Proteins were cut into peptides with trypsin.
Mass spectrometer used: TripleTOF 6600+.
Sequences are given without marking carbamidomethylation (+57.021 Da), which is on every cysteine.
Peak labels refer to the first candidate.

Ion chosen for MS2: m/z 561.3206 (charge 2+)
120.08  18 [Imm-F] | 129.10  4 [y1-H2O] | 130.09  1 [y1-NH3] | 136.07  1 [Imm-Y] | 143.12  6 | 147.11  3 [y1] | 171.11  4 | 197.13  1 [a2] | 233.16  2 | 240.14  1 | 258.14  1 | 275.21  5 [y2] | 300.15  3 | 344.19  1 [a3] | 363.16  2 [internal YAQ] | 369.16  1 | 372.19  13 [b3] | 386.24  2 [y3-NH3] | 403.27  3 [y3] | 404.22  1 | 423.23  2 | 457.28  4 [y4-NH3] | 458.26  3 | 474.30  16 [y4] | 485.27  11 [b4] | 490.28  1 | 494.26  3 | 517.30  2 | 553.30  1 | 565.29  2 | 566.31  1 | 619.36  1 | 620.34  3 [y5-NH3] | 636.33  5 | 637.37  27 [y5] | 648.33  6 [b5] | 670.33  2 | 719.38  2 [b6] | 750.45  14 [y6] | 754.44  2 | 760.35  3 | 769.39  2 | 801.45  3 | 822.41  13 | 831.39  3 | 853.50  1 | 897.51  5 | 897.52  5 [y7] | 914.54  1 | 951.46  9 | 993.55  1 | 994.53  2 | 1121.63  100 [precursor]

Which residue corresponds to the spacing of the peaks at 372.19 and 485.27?
The residue matching the gap of 113.08 is leucine or isoleucine (L/I), residue mass 113.08.

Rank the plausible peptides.
(pyro)-QLFLYAQKK
Match confidence: firm
Probably mixed in: YQHQLVIGNLLQTR, 3+, precursor 561.65. Ions: y3 404.22, b5 670.33, y7 801.45, y8 914.54